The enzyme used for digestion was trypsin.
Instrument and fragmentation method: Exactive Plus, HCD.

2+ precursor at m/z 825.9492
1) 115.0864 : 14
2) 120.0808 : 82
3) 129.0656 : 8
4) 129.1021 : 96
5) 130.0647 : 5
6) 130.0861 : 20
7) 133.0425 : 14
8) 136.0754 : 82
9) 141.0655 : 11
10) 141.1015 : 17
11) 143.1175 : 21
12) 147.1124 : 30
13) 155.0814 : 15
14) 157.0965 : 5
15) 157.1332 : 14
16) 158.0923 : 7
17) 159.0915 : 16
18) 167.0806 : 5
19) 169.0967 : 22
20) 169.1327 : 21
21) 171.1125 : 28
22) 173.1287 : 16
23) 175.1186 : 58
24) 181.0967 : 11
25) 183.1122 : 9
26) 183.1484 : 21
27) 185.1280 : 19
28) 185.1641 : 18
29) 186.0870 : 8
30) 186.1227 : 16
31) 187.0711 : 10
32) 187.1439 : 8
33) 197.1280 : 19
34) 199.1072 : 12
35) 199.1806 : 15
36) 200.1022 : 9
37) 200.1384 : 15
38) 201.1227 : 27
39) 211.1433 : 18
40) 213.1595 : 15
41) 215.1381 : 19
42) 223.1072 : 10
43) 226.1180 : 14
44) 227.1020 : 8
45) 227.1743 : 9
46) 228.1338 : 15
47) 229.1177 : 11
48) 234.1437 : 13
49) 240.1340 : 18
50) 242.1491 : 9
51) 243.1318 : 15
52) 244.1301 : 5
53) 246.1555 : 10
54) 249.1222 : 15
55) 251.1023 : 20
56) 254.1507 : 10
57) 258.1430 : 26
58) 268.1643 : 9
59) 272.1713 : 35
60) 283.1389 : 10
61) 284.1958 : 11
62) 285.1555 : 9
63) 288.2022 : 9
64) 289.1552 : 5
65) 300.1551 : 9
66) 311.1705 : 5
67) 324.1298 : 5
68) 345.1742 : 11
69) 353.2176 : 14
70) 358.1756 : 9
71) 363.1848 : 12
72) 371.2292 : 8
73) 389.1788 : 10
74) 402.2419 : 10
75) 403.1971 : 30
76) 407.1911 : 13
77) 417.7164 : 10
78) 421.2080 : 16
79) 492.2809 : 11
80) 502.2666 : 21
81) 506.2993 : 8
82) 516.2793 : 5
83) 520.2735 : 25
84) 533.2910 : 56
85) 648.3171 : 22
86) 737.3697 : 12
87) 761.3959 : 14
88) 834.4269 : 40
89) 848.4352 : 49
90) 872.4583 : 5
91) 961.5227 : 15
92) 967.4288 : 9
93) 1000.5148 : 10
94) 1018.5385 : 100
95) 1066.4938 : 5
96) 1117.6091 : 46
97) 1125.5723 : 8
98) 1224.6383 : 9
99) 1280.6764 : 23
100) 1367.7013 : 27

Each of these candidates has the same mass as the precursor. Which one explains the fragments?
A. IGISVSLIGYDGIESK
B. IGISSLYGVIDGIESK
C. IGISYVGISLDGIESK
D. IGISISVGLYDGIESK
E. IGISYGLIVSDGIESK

Answer C: IGISYVGISLDGIESK.

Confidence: very high
Peak identities: y10 (1018.5385); y1-H2O (129.1021); Y immonium (136.0754); y5 (533.2910); y8 (848.4352); y11 (1117.6091); y1 (147.1124); b2 (171.1125); y13 (1367.7013); internal GIS (258.1430); y12 (1280.6764); y6 (648.3171); a2 (143.1175); y1-NH3 (130.0861); internal GIS-H2O (240.1340); internal GISY (421.2080); y9 (961.5227); b4-H2O (353.2176); y7 (761.3959); internal SYVG (407.1911); y2 (234.1437); y3 (363.1848); y3-H2O (345.1742); b3 (284.1958); internal GIE (300.1551); b4 (371.2292); b5-H2O (516.2793)